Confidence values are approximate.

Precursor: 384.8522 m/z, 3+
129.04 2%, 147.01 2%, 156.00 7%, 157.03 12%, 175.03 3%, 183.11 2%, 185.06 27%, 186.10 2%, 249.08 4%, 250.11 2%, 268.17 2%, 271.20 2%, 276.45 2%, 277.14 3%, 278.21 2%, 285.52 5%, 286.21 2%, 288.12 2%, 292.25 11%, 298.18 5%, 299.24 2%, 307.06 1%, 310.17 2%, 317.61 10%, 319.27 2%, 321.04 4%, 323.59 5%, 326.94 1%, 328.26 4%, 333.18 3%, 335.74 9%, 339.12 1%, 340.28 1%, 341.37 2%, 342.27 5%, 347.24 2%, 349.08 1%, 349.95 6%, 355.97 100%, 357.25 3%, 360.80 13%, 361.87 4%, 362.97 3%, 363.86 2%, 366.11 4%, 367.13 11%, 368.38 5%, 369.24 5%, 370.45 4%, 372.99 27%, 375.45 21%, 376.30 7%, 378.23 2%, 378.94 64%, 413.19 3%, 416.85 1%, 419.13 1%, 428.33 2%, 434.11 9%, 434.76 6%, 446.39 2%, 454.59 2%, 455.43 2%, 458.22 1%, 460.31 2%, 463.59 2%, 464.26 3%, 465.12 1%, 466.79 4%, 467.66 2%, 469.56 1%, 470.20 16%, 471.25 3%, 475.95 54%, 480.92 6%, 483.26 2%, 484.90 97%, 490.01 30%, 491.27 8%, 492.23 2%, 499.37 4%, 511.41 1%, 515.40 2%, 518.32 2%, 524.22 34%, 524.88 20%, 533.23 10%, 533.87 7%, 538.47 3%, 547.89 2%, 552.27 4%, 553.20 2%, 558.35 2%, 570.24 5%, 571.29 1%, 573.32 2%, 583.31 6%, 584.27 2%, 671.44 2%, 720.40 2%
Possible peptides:
1. SPTFHLGDAAH (almost certain)
Modifications: none
Theoretical neutral mass: 1151.5360 Da
Mass error: -1.0 ppm
Intensity explained: 59%
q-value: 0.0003
Observed mass: 1151.535 Da
Order not fixed by the main ion series: none
Annotation: 156.00 y1 +H; 298.18 y3 +AA; 413.19 y4 +D; 470.20 y5 +G; 583.31 y6 +L; 292.25 y6^2; 360.80 y7^2 +H; 434.11 y8^2 +F; 484.90 y9^2 +T; 533.23 y10^2 +P; 355.97 y10^3; 185.06 b2 +SP; 570.24 b5 +TFH; 475.95 y9-H2O^2; 524.22 y10-H2O^2; 157.03 a2; 378.94 parent-H2O^3; 471.25 y5 iso1; 571.29 b5 iso1; 584.27 y6 iso1

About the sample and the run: Sample conditions: run type: standard; material: synthetic tryptic peptide pool. The spectra come from Orbitrap Fusion ETD, and fragmentation was by CID. Expect fragment mass errors of up to 0.5 m/z. Source: synthetic peptides.